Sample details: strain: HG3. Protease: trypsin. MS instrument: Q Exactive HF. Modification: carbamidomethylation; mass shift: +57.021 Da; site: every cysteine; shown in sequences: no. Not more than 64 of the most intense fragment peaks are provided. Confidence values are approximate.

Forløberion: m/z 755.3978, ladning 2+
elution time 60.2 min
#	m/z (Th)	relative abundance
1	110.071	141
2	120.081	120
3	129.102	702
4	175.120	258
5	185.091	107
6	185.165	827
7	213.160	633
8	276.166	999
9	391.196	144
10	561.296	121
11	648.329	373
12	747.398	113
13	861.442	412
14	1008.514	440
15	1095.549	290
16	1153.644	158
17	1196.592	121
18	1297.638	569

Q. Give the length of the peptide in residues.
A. Residue count: 14.

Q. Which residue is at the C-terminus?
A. R, arginine.

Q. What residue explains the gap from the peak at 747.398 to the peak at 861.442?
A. The two peaks differ by 114.044; this matches asparagine (N), residue mass 114.043.

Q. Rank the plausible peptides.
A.
- IVTTSFNVSGIDTR (confident, 99%)

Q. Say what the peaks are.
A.
* 120.081 = imm(F)
* 175.120 = y1
* 185.165 = a2
* 213.160 = b2
* 276.166 = y2
* 391.196 = y3
* 561.296 = y5
* 648.329 = y6
* 747.398 = y7
* 861.442 = y8
* 1008.514 = y9
* 1095.549 = y10
* 1196.592 = y11
* 1297.638 = y12

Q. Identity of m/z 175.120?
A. Ion y1 is the peak at m/z 175.120: the last residue (R), charge 1+.